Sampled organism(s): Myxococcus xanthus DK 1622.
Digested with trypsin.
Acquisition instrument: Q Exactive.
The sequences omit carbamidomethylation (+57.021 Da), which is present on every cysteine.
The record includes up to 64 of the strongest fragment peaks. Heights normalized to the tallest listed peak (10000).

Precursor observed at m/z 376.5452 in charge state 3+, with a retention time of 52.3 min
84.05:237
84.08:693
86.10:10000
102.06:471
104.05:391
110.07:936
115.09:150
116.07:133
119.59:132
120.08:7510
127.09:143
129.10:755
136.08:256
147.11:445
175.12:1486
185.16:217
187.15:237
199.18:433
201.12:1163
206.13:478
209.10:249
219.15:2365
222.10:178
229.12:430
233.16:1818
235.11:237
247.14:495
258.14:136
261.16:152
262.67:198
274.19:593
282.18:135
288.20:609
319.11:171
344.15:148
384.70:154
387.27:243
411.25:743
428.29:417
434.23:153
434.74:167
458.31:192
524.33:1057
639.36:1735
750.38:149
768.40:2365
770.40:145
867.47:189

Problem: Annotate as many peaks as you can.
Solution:
84.05,Imm-E-H2O
86.10,Imm-L/I
102.06,Imm-E
110.07,Imm-H
120.08,Imm-F
175.12,y1
201.12,VE-CO internal
206.13,y3²⁺
219.15,FV-CO internal
229.12,VE internal
233.16,a2
247.14,FV internal
261.16,b2
262.67,y4²⁺
274.19,y2
344.15,VED internal
384.70,y6²⁺
411.25,y3
434.23,y7²⁺
524.33,y4
639.36,y5
750.38,y6-H2O
768.40,y6
867.47,y7

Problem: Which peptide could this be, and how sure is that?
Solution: LFVEDLHVR [firm, 99%]

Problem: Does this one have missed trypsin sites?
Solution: None.